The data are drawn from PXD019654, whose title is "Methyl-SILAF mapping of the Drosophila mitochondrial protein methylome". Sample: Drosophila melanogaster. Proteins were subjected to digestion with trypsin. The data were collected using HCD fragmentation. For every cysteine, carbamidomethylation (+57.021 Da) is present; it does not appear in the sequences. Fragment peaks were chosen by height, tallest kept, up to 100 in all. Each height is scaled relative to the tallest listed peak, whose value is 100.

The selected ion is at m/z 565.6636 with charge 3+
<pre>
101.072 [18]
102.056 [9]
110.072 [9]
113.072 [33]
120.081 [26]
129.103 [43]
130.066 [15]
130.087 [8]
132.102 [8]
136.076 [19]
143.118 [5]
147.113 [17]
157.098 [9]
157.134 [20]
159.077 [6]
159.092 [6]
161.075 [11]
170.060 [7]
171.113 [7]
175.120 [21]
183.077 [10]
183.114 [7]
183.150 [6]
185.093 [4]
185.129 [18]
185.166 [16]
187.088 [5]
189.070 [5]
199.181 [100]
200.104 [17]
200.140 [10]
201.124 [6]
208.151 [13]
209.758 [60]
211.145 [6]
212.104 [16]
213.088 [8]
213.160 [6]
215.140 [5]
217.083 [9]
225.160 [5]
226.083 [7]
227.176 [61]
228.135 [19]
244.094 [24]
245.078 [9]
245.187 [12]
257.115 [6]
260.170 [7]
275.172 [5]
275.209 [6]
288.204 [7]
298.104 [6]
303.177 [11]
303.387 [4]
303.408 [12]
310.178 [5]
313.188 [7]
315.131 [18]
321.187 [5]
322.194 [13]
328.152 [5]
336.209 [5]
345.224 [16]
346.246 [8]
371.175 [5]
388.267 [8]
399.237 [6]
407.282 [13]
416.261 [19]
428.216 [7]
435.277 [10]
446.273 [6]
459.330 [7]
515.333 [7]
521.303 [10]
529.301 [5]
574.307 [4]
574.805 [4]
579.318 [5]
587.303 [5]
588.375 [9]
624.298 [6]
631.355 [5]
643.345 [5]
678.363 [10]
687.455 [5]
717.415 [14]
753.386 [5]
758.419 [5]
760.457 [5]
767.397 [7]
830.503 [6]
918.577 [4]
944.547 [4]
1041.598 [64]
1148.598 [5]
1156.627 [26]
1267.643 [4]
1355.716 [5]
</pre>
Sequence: ILIAQDPNLEELAKK
Assignment confidence: 99%
Modified residues: none
Molecular formula: C76H131N19O24
Calculated monoisotopic mass: 1693.9614 Da
Intensity explained: 37%
Bond coverage: 12 of 14
Protein: GH23390p (Dmel\CG6028, Q95SI7)
Measured neutral mass: 1693.969 Da
Residues the ladder does not order: A4-Q5
Labelled peaks: y1 +K at 147.113 | y2 +K at 275.209 | y3 +A at 346.246 | y4 +L at 459.330 | y5 +E at 588.375 | y6 +E at 717.415 | y7 +L at 830.503 | y8 +N at 944.547 | y9 +P at 1041.598 | y9 2+ at 521.303 | y10 +D at 1156.627 | y12 +AQ at 1355.716 | y12 2+ at 678.363 | b2 +IL at 227.176 | y1-H2O at 129.103 | y1-NH3 at 130.087 | a2 at 199.181 | IAQ internal at 313.188 | AQD internal at 315.131 | IAQD internal at 428.216 | imm(Q) at 101.072 | imm(E) at 102.056